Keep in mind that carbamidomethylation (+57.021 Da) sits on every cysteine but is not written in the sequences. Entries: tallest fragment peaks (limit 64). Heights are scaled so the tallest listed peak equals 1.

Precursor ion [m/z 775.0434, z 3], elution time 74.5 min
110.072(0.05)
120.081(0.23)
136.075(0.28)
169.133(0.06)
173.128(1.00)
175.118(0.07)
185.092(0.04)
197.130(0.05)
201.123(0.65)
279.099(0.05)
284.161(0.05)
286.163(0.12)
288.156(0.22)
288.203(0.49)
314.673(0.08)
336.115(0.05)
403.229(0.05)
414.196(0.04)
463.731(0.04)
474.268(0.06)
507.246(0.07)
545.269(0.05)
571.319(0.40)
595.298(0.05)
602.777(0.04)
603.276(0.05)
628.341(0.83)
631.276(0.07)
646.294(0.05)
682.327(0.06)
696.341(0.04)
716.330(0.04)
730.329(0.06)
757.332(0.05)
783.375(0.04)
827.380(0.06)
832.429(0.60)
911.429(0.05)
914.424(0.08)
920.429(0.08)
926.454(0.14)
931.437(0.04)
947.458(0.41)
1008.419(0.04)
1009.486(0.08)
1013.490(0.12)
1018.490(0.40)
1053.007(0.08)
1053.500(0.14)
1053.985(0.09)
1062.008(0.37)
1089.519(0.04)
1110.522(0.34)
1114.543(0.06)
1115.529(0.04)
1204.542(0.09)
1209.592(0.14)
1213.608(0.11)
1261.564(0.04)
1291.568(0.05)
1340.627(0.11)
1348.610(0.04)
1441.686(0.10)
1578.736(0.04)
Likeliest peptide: SLSPVFNHTMVYDGFGPADLR (near certain)
PTMs: none | Chemical formula: C105H155N27O31S | Calculated monoisotopic mass: 2322.1103 Da | Matched intensity: 83% | Bonds covered: 16 of 20 | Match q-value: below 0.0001 | From protein: Synaptotagmin-like protein 1 (SYTL1, Q8IYJ3) | Protein's organism: Homo sapiens | Measured neutral mass: 2322.108 Da
Fragment matches: 175.118 -> y1 +R; 288.203 -> y2 +L; 403.229 -> y3 +D; 474.268 -> y4 +A; 571.319 -> y5 +P; 286.163 -> y5 2+; 628.341 -> y6 +G; 314.673 -> y6 2+; 832.429 -> y8 +GF; 947.458 -> y9 +D; 1110.522 -> y10 +Y; 1209.592 -> y11 +V; 1340.627 -> y12 +M; 1441.686 -> y13 +T; 1578.736 -> y14 +H; 920.429 -> y16 2+ +FN; 1018.490 -> y18 2+ +PV; 1062.008 -> y19 2+ +S; 201.123 -> b2 +SL; 288.156 -> b3 +S; 1114.543 -> b10; 1213.608 -> b11 +V; 911.429 -> y16-H2O 2+; 1009.486 -> y18-H2O 2+; 1053.007 -> y19-H2O 2+; 1053.500 -> y19-NH3 2+; 173.128 -> a2; 169.133 -> internal PV-CO; 185.092 -> internal SP; 197.130 -> internal PV; 279.099 -> internal YD; 284.161 -> internal SPV; 595.298 -> internal PVFNH; 696.341 -> internal PVFNHT; 110.072 -> imm(H); 120.081 -> imm(F); 136.075 -> imm(Y)

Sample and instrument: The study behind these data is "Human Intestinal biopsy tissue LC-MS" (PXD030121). The origin of the sample is Homo sapiens. Sample details: material: colon biopsy tissue; clinical group: severe ulcerative colitis; treatment: none (no infliximab history). Enzyme used for proteolysis: trypsin. The mass spectrometer used was Orbitrap Exploris 480, with HCD as the fragmentation method.